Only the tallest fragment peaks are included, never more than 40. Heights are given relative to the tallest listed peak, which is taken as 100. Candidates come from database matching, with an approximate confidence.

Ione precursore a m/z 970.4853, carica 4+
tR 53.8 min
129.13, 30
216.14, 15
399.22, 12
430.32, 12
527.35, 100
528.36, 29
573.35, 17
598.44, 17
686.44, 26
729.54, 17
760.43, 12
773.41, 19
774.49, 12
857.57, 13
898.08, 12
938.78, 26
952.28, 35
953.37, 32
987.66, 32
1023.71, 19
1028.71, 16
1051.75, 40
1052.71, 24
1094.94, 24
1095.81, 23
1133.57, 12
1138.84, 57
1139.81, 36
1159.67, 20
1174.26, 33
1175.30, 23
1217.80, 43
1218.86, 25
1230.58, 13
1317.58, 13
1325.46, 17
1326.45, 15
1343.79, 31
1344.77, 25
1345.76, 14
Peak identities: y(1)-H2O at 129.13 | y(2)-H2O at 216.14 | y(4) at 430.32 | y(5) at 527.35 | y(5) M+1 at 528.36 | b(5) at 573.35 | y(6) at 598.44 | b(6) at 686.44 | y(7) at 729.54 | b(7) at 773.41 | b(7) M+1 at 774.49 | y(8) at 857.57 | y(18)(2+) at 952.28 | y(19)(2+) at 987.66 | b(10) at 1028.71 | y(21)(2+) at 1051.75 | y(22)(2+) or b(33)(3+) at 1094.94 | y(10) at 1133.57 | y(23)(2+) at 1138.84 | b(11) at 1159.67 | y(24)(2+) at 1174.26 | y(25)(2+) at 1217.80 | b(12) at 1230.58 | b(13) or b(28)(2+) at 1317.58 | y(27)(2+) at 1325.46 | y(12) at 1343.79 | y(12) M+1 at 1344.77
Suggested sequence: IKESDISPTGMASQSASSGAASGAESKPLIYQMAPPVSK
ID confidence: very strong
Could also be: none found
Theoretical neutral mass: 3877.9078 Da | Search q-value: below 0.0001 | Observed mass: 3877.912 Da | Residues the ladder does not order: I1-D5, P8-G10, S13-Q14, G19-A20, S22-K27, P28-L29, I30-Y31, P36-K39

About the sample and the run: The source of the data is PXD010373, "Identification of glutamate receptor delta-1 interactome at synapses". The origin of the sample is Mus musculus. Recorded for this sample: strain: Swiss; material: brain synaptic membrane fraction; time: postnatal day 15; extract: immunoprecipitation, on-bead tryptic digest. The proteins had been digested by trypsin. Fragmentation was carried out by HCD, with Orbitrap Fusion Lumos as the instrument. MS2 resolution: low (0.5 m/z tolerance).